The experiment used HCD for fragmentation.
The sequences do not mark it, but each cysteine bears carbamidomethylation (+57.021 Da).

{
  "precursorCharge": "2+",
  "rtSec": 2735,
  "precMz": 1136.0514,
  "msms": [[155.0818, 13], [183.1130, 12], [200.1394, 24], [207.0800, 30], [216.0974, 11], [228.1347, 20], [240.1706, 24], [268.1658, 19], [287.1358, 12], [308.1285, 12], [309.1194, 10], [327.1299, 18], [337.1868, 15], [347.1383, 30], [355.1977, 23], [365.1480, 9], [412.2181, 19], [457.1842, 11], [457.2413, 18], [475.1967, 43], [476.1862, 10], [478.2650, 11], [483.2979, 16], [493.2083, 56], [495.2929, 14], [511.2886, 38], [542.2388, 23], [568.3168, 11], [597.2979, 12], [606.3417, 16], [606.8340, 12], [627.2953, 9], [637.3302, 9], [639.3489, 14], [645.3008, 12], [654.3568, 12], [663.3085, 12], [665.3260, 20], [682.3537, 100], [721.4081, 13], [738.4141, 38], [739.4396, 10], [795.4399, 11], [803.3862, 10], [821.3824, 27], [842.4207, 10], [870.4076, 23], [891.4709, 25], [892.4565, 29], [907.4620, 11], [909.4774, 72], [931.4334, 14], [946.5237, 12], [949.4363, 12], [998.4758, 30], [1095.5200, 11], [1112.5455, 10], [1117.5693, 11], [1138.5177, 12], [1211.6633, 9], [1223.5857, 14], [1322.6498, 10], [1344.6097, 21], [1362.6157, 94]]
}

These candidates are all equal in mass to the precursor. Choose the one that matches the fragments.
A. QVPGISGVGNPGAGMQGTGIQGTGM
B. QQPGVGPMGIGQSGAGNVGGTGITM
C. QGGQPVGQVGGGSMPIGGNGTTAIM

The answer is A, QVPGISGVGNPGAGMQGTGIQGTGM.

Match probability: 0.95
Peak assignments:
155.0818  internal PG
200.1394  a2
207.0800  y2
216.0974  internal GTG
228.1347  b2
268.1658  internal PGI
287.1358  internal QGT
308.1285  y3
347.1383  y4-H2O
355.1977  internal PGIS
365.1480  y4
412.2181  internal PGISG
475.1967  y5-H2O
476.1862  y5-NH3
478.2650  b5-NH3
493.2083  y5
495.2929  b5
511.2886  internal PGISGV
542.2388  internal PGAGMQ
639.3489  b7
645.3008  y7-H2O
663.3085  y7
738.4141  b8
795.4399  b9
821.3824  y9
891.4709  b10-H2O
892.4565  b10-NH3
909.4774  b10
931.4334  y10-H2O
949.4363  y10
1117.5693  b13-NH3
1322.6498  b15
1344.6097  y15-H2O
1362.6157  y15